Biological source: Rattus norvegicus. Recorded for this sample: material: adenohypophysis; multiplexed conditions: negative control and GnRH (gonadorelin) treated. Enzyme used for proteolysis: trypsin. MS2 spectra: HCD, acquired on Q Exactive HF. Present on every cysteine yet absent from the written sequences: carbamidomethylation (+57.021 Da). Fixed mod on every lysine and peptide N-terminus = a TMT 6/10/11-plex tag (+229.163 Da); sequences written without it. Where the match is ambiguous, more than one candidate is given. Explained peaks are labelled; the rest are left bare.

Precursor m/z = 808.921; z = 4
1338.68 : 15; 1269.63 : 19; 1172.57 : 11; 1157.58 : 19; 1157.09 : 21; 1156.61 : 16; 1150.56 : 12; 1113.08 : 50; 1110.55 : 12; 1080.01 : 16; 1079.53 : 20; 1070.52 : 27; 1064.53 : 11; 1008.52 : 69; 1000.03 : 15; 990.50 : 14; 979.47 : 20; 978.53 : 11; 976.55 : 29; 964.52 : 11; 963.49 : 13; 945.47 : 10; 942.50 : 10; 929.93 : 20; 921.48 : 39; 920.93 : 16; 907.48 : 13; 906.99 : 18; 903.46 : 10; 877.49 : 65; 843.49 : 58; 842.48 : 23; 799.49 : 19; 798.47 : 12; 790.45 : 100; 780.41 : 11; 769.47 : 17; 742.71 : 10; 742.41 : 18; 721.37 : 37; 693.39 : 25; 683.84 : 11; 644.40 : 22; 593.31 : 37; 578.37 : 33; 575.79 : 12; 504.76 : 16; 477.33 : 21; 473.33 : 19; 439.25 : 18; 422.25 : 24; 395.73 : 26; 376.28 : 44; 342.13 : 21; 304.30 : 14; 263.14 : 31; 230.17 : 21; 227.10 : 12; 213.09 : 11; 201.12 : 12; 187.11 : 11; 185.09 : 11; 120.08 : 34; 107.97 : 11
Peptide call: unidentified